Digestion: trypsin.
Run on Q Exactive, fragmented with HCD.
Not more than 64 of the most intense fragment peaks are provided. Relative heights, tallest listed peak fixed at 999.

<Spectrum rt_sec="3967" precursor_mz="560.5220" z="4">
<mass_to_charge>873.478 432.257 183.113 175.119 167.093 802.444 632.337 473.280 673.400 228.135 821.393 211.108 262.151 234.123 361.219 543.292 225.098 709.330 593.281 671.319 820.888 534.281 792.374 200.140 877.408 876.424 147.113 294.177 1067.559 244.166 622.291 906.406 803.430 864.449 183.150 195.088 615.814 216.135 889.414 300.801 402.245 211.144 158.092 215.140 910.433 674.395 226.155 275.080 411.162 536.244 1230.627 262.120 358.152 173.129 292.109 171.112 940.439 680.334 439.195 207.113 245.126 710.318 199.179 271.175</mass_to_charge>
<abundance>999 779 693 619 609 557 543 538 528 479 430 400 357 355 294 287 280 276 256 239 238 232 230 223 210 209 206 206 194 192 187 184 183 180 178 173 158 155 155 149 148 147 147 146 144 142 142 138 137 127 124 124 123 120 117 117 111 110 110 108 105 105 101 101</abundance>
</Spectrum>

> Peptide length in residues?
Residues: 19.

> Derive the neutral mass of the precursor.
2238.059 Da; that is (m/z − 1.00728) times 4.

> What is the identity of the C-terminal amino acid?
R (arginine).

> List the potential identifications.
LNFSHGSHEYH[Carbamidomethyl]AESIANIR [fairly high]

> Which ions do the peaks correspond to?
175.119 -> y1; 402.245 -> y3; 473.280 -> y4; 673.400 -> y6; 802.444 -> y7; 873.478 -> y8; 1067.559 -> y9; 534.281 -> y9²⁺; 1230.627 -> y10; 615.814 -> y10²⁺; 680.334 -> y11²⁺; 792.374 -> y13²⁺; 820.888 -> y14²⁺; 889.414 -> y15²⁺; 593.281 -> y15³⁺; 622.291 -> y16³⁺; 671.319 -> y17³⁺; 709.330 -> y18³⁺; 228.135 -> b2; 158.092 -> y1-NH3; 271.175 -> y2-NH3; 211.108 -> b2-NH3; 710.318 -> b12-H2O²⁺; 200.140 -> a2; 167.093 -> HG-CO internal; 195.088 -> HG internal; 225.098 -> SH internal; 234.123 -> NF-CO internal; 262.120 -> NF internal; 358.152 -> YH[Carbamidomethyl] internal; 411.162 -> GSHE internal; 821.393 -> y14²⁺+i

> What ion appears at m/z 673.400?
Assignment for m/z 673.400: y6, i.e. the last 6 residues (SIANIR), charge 1+.

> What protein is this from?
Pyruvate kinase PKLR (Pklr, P12928), residues 117 to 135.

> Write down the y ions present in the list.
y1, y3, y4, y6, y7, y8, y9, y10, y11, y13, y14, y15, y16, y17 and y18.